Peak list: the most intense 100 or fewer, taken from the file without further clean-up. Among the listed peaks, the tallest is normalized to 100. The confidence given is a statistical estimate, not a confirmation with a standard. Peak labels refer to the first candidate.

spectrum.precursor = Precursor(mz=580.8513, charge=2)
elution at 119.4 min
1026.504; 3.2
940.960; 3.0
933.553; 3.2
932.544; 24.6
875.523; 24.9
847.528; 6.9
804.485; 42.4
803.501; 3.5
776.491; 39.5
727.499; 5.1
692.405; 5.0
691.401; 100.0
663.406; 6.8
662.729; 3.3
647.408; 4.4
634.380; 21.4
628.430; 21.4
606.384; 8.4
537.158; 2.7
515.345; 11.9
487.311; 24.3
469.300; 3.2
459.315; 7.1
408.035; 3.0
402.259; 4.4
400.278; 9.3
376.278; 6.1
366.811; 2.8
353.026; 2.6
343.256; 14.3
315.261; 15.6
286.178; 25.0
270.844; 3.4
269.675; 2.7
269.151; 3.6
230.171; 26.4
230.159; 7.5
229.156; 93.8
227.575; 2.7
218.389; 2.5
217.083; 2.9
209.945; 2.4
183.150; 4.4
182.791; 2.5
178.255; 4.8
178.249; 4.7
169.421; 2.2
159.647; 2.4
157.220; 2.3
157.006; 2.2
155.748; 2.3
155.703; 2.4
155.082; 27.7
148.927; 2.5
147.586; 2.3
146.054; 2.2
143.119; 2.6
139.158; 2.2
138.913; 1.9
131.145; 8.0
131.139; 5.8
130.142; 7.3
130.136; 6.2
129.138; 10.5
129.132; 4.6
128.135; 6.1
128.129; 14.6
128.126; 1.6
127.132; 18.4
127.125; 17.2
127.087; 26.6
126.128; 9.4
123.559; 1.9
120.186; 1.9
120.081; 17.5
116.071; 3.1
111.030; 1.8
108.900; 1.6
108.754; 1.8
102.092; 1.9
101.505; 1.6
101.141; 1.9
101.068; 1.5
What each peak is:
ion	m/z
b5	691.401
y2	229.156
b6	804.485
a6	776.491
internal GP	155.082
internal GP-28	127.087
tag ion	230.171
y3	286.178
b7	875.523
b8	932.544
b3	487.311
b4	634.380
reporter	127.132
Imm-F	120.081
reporter	127.125
a1	315.261
reporter	128.129
b1	343.256
reporter	129.138
reporter	126.128
b2	400.278
a4	606.384
reporter	131.145
y2 13C	230.159
reporter	130.142
a3	459.315
a7	847.528
a5	663.406
reporter	130.136
reporter	128.135
reporter	131.139
b5 13C	692.405
reporter	129.132
b8 13C	933.553
b3-18	469.300
reporter	128.126
Suggested sequence: (+229.16)-IGSFGIAGPL [secure]
PTMs: a TMT 6/10/11-plex tag on the N-terminus; Formula: C52[13C]4H90N11[15N]O14; Error: +6.6 ppm; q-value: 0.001; Organism: Desulfitobacterium hafniense; Observed mass: 1159.688 Da; Order taken from the database: P9-L10

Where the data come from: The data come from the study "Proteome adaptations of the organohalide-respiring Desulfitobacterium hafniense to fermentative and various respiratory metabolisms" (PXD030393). The sample comes from Desulfitobacterium hafniense DCB-2. Recorded for this sample: strain: DCB-2; material: cells; extract: OFF-Gel peptide fraction; fraction: 07. Digestion: trypsin. Instrument: Orbitrap Fusion Lumos (fragmentation by HCD).